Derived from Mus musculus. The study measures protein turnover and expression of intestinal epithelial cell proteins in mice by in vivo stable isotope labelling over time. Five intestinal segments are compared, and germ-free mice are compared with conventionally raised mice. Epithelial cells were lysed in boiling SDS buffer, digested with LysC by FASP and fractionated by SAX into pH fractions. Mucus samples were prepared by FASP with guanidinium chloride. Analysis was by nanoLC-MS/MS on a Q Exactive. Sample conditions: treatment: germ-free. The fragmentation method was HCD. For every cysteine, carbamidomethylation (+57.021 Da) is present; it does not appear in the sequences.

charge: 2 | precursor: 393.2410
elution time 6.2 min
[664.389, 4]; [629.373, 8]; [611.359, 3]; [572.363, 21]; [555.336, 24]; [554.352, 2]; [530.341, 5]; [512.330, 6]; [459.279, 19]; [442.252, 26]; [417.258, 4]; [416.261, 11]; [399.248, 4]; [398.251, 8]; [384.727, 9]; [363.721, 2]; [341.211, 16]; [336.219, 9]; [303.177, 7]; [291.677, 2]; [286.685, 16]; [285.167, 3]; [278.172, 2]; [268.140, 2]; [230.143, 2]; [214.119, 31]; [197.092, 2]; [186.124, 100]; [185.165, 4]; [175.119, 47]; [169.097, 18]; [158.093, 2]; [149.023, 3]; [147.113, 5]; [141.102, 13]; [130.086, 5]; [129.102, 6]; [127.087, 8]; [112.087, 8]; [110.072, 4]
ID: NVIGARR
Chance of being right: 0.98
Modified residues: none
Calculated monoisotopic mass: 784.4668 Da
Precursor error: +0.9 ppm
Matched intensity: 70%
Bonds covered: 4 of 6
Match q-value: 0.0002
Residues the ladder does not order: G4-R6
Fragment ions:
- a2, 186.12
- y1, 175.12
- b2, 214.12
- y4-NH3, 442.25
- y5-NH3, 555.34
- y5, 572.36
- y4, 459.28
- y5 2+, 286.69
- y6 2+, 336.22
- parent-NH3 2+, 384.73
- imm. R-NH3, 112.09
- int(IGAR), 398.25
- int(GAR), 285.17
- b6, 611.36
- y1-NH3, 158.09
- y5-NH3 2+, 278.17
- y4 2+, 230.14
- b2-NH3, 197.09